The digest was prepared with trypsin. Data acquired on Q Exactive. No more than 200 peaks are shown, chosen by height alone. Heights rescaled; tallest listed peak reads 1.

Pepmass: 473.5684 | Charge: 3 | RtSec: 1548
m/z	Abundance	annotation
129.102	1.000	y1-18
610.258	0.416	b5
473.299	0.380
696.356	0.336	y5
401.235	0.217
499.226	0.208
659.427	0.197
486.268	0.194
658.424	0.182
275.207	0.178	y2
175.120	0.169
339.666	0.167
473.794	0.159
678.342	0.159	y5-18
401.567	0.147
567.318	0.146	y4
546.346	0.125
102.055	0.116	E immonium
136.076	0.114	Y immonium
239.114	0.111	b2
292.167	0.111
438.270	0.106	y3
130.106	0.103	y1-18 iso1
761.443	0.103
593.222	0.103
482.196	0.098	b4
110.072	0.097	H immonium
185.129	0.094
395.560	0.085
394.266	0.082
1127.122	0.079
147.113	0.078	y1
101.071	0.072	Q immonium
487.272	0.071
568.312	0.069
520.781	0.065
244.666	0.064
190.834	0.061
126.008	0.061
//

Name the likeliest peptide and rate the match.
- THENQIEEYKK 99%

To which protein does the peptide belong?
WIT1/2 N-terminal helical bundle domain-containing protein (AXX17_At2g28560, A0A178VW20), residues 950 to 960; number of other genes with the same peptide: 4.

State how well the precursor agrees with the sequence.
The theoretical m/z is 473.5685, which gives an error of -0.3 ppm.